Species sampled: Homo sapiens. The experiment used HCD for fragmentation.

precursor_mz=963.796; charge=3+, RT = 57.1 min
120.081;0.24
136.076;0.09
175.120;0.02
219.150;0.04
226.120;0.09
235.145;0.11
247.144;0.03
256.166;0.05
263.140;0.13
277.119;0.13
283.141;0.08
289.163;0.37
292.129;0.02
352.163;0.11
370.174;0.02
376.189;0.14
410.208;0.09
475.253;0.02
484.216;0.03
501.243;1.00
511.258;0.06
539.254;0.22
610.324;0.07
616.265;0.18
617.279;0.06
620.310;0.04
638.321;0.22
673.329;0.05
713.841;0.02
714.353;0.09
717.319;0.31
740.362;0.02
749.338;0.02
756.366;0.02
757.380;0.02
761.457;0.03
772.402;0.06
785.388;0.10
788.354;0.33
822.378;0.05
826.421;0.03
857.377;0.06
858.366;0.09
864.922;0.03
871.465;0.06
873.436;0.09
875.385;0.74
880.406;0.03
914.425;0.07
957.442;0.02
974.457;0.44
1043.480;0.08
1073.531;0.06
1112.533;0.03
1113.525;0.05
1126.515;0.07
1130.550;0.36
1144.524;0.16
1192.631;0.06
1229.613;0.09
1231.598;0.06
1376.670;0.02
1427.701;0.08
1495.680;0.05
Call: YVFEVFEETPQGSFVGVVSATDPDNR (confidence 0.99)
Modified residues: none | Calculated monoisotopic mass: 2888.3505 Da | Explained intensity: 89% | Protein: Cadherin-19 (CDH19, Q9H159) | Residues the ladder does not order: Y1-V2, P10-S13, P23-D24
Interpreted peaks:
  120.081 imm(F)
  136.076 imm(Y)
  175.120 y1+
  219.150 internal-VF-CO
  226.120 internal-PQ
  235.145 a2+
  247.144 internal-VF
  256.166 internal-VGV
  263.140 b2+
  277.119 internal-FE
  283.141 internal-PQG
  289.163 y2+
  292.129 internal-GSF
  370.174 internal-PQGS
  376.189 internal-VFE
  410.208 b3+
  484.216 y4-NH3+
  501.243 y4+
  511.258 a4+
  539.254 b4+
  610.324 a5+
  616.265 y5+
  620.310 b5-H2O+
  638.321 b5+
  717.319 y6+
  785.388 b6+
  788.354 y7+
  857.377 y8-H2O+
  858.366 y8-NH3+
  864.922 y17-NH3++
  873.436 y17++
  875.385 y8+
  914.425 b7+
  957.442 y9-NH3+
  974.457 y9+
  1043.480 b8+
  1073.531 y10+
  1112.533 y11-H2O+
  1113.525 y11-NH3+
  1126.515 y21++
  1130.550 y11+
  1144.524 b9+
  1229.613 y12+
  1231.598 y23-H2O++
  1376.670 y13+
  1495.680 b13-H2O+